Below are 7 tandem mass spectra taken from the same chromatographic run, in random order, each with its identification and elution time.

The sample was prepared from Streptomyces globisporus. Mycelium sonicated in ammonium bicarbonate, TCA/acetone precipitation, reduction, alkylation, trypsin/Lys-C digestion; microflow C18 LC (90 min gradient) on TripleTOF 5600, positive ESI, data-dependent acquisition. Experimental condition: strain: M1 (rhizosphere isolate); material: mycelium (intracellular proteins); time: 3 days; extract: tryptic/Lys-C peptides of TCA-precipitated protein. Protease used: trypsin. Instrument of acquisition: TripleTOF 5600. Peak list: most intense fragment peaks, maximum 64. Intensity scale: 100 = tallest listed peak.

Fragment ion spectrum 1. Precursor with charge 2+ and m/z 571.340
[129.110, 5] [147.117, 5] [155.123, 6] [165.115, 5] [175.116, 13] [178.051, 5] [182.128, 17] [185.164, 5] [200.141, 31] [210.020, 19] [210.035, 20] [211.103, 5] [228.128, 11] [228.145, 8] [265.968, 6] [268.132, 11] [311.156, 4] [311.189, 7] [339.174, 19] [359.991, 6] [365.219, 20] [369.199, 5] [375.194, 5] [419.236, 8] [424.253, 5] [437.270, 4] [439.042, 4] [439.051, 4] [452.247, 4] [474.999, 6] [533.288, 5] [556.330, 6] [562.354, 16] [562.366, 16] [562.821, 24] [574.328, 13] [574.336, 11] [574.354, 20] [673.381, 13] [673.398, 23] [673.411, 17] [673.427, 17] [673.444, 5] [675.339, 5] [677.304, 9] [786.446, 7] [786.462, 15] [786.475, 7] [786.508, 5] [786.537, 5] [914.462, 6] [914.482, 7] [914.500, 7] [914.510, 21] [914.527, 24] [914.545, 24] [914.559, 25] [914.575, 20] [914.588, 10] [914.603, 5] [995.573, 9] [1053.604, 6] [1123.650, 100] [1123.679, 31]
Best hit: QVGALVAERAK (very strong)
Peak identities: 200.141: a2; 914.545: y9; 562.821: precursor-NH3^2+; 673.398: y6; 574.328: y5; 268.132: b3-NH3; 995.573: b10; 786.475: y7; 556.330: y5-H2O; 452.247: b5-NH3
Eluted at 25.0 min

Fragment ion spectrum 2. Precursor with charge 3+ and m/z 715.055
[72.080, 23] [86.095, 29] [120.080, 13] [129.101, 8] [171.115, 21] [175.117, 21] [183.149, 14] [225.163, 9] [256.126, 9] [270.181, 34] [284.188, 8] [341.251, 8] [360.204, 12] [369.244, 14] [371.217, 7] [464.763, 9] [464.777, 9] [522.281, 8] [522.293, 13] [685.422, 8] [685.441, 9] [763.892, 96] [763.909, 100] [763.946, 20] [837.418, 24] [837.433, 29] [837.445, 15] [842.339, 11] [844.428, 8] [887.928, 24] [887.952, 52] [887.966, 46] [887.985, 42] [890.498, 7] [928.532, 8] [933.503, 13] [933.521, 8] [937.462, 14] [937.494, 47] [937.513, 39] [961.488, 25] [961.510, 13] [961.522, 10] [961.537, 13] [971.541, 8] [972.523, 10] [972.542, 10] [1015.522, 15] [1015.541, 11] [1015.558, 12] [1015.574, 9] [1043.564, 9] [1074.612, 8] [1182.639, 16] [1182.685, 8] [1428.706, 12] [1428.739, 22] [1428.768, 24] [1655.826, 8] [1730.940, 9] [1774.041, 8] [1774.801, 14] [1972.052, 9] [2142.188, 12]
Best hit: IGVVTFPGTLDDQDALRAVR (very strong)
Peak identities: 763.892: y14^2+; 887.952: y16^2+; 937.494: y17^2+; 270.181: b3; 837.433: y15^2+; 86.095: imm(L/I); 72.080: imm(V); 175.117: y1; 171.115: b2; 369.244: b4; 120.080: imm(F); 1015.541: y19^2+; 1043.564: y9; 685.441: y6; 256.126: internal PGT; 464.763: y8^2+; 928.532: y8; 522.281: y9^2+; 1655.826: y15-H2O; 341.251: a4
Eluted at 41.7 min

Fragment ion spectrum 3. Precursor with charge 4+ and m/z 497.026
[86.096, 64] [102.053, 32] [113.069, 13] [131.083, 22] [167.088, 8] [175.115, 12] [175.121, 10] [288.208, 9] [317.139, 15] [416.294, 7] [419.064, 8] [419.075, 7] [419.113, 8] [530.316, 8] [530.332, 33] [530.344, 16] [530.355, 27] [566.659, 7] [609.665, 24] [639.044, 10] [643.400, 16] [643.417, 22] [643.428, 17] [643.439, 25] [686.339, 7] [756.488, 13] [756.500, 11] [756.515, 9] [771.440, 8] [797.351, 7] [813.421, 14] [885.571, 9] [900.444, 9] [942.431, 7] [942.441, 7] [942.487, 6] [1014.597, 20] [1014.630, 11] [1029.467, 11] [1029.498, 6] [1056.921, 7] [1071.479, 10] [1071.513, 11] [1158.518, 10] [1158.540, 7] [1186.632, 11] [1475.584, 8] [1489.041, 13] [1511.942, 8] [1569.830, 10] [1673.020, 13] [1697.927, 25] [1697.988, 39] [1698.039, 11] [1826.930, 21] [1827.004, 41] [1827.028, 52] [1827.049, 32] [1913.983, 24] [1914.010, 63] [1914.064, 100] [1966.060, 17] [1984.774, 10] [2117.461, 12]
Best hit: ASELRELGDEELLNKLR (strong)
Peak identities: 86.096: imm(L/I); 1914.010: y16; 1827.004: y15; 1697.927: y14; 609.665: y15^3+; 131.083: a2; 1014.597: y8; 643.428: y5; 530.344: y4; 1186.632: y10; 175.121: y1; 756.515: y6; 288.208: y2; 566.659: y14^3+; 686.339: b6; 416.294: y3
Eluted at 55.8 min

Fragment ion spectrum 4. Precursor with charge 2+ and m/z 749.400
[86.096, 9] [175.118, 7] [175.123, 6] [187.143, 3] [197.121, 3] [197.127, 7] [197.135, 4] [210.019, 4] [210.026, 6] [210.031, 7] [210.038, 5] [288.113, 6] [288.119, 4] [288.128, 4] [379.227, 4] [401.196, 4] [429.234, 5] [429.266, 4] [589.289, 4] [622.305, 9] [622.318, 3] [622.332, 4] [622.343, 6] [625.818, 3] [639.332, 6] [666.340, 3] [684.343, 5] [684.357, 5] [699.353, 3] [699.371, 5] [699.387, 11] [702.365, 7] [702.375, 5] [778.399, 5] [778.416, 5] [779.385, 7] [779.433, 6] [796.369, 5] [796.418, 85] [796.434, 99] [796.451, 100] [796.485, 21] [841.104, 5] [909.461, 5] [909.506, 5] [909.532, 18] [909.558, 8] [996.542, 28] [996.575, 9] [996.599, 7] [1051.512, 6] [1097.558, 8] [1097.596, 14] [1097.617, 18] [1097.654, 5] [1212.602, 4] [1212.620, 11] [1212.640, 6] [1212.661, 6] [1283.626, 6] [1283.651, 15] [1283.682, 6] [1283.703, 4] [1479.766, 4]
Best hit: LTADTSLPPALQDR (very strong)
Peak identities: 796.434: y7; 996.542: y9; 1283.651: y12; 1097.596: y10; 1212.620: y11; 86.096: imm(L/I); 197.127: b2-H2O; 702.365: b7; 175.118: y1; 779.385: y7-NH3; 778.416: y7-H2O; 909.506: y8; 699.371: y6; 684.343: y13-NH3^2+; 684.357: b7-H2O; 589.289: b6; 401.196: b4; 288.119: internal TAD; 187.143: a2; 622.318: internal PPALQD
Eluted at 28.5 min

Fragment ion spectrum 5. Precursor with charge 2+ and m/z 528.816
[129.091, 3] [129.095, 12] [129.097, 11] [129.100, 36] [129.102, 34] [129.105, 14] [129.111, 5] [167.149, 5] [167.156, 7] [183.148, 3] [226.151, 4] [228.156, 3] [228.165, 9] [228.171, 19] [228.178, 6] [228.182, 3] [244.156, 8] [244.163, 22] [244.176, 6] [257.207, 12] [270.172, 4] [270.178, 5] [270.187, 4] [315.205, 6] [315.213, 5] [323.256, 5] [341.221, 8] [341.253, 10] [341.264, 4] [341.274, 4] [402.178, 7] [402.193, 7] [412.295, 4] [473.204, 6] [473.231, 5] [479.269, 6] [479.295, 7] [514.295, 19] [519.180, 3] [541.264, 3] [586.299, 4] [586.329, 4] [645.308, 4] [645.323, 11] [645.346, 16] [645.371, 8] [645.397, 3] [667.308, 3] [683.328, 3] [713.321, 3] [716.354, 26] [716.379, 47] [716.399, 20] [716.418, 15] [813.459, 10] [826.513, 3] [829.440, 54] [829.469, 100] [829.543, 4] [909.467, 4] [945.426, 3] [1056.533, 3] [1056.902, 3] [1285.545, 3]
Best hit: VKIAMGAAAPK (very strong)
Peak identities: 829.469: y9; 716.379: y8; 129.102: y1-H2O; 244.163: y2; 228.171: b2; 514.295: y6; 645.346: y7; 341.253: b3; 813.459: b9; 315.205: y3; 412.295: b4
Eluted at 27.3 min

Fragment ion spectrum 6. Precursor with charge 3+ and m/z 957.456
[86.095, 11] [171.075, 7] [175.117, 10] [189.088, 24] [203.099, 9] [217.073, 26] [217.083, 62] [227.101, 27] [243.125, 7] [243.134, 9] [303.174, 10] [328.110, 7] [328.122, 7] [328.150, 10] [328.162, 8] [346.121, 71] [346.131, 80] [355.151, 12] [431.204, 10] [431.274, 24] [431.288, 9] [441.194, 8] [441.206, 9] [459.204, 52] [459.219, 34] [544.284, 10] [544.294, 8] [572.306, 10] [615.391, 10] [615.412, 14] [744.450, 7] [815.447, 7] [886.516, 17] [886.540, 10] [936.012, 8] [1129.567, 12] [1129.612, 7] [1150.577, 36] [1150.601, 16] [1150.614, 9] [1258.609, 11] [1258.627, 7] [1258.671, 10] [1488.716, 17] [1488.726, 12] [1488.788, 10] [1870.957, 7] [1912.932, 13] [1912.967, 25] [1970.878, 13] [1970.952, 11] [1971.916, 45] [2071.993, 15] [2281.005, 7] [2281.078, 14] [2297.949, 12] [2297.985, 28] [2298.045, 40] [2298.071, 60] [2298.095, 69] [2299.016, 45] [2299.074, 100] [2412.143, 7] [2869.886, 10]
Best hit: SEELIPETPEQETEENEAAEAIKQR (very strong)
Peak identities: 2299.074: y20; 346.121: b3; 217.083: b2; 459.204: b4; 1971.916: y17; 189.088: a2; 431.274: y3; 886.516: y8; 2281.078: y20-H2O; 1488.726: y13; 86.095: imm(L/I); 303.174: y2; 328.150: internal PET; 175.117: y1; 615.391: y5; 441.194: b4-H2O; 1129.612: y10; 2412.143: y21; 1258.627: y11; 328.110: b3-H2O; 744.450: y6
Eluted at 33.4 min

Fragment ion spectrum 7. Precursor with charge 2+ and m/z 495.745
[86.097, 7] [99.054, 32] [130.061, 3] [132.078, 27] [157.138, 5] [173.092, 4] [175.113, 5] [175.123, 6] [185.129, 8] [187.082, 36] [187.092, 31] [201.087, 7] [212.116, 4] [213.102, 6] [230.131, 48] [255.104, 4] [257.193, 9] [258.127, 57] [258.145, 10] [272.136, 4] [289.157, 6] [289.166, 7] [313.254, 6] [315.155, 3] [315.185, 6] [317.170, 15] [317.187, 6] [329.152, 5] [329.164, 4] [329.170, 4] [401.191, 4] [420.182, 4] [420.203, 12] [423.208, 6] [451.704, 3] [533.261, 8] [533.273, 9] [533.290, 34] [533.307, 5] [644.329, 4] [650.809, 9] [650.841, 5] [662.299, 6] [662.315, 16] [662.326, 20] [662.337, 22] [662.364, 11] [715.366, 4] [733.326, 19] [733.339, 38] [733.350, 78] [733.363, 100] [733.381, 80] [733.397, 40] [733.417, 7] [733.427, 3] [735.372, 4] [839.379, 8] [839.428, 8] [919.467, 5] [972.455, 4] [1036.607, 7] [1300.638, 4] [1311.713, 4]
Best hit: AWAELMNR (very strong)
Peak identities: 733.363: y6; 258.127: b2; 230.131: a2; 533.290: y4; 662.326: y5; 420.203: y3; 289.166: y2; 86.097: imm(L/I); 175.123: y1; 919.467: y7; 715.366: y6-H2O; 329.164: b3; 644.329: y5-H2O; 272.136: y2-NH3
Eluted at 29.5 min